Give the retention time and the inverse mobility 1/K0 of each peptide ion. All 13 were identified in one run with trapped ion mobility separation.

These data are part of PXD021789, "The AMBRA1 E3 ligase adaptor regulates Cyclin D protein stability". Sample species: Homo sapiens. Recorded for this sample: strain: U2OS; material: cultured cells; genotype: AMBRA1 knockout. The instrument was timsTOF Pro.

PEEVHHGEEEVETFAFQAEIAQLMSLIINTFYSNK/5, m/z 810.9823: 47.0 min, 1/K0 1.034
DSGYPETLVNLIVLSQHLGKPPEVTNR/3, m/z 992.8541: 36.0 min, 1/K0 1.165
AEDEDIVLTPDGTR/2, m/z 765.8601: 16.1 min, 1/K0 1.019
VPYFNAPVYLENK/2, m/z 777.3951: 23.8 min, 1/K0 1.051
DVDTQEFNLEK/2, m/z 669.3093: 16.3 min, 1/K0 0.962
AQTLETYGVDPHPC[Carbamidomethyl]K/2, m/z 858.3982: 13.2 min, 1/K0 1.124
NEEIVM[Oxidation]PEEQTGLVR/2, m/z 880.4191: 16.9 min, 1/K0 1.080
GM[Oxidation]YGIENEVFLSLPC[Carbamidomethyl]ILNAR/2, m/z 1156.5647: 37.2 min, 1/K0 1.258
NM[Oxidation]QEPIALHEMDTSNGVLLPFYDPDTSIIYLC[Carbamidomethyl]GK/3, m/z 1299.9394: 35.5 min, 1/K0 1.182
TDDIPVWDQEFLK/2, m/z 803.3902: 27.1 min, 1/K0 1.076
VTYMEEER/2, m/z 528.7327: 7.4 min, 1/K0 0.875
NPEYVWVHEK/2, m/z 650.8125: 13.5 min, 1/K0 0.973
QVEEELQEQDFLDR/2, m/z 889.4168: 20.3 min, 1/K0 1.103